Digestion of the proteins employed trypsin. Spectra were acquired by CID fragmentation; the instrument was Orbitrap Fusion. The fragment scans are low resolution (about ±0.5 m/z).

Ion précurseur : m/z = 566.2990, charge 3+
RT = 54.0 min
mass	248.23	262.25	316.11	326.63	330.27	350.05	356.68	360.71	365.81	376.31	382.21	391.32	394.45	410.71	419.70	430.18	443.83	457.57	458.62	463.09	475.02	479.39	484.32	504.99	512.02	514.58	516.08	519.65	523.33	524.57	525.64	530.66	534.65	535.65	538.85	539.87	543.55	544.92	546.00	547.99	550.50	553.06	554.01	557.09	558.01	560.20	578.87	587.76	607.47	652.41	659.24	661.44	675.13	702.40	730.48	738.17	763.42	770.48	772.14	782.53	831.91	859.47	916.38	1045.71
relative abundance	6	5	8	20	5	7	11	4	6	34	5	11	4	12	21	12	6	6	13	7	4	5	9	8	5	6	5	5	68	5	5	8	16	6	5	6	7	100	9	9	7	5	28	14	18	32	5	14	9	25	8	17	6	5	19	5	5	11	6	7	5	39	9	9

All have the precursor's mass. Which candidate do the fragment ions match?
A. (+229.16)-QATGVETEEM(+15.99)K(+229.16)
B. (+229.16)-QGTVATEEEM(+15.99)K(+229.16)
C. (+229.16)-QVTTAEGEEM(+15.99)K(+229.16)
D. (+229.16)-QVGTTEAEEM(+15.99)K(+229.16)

Candidate C, (+229.16)-QVTTAEGEEM(+15.99)K(+229.16). b and y ions that find a matching peak: 10 for A, 9 for B, 16 for C and 10 for D.

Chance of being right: 99%
Peak annotations: 523.33: y2, 859.47: b6, 376.31: y1, 560.20: p-H2O(3+), 652.41: y3, 419.70: y5(2+), 326.63: y3(2+), 730.48: b5, 661.44: b10(2+) or y10-H2O(2+), 587.76: b9(2+), 458.62: b7(2+), 410.71: y5-H2O(2+), 430.18: b6(2+), 356.68: b5-H2O(2+), 391.32: y4(2+), 916.38: b7, 484.32: y6(2+), 1045.71: b8, 365.81: b5(2+), 262.25: y2(2+), 763.42: y4-H2O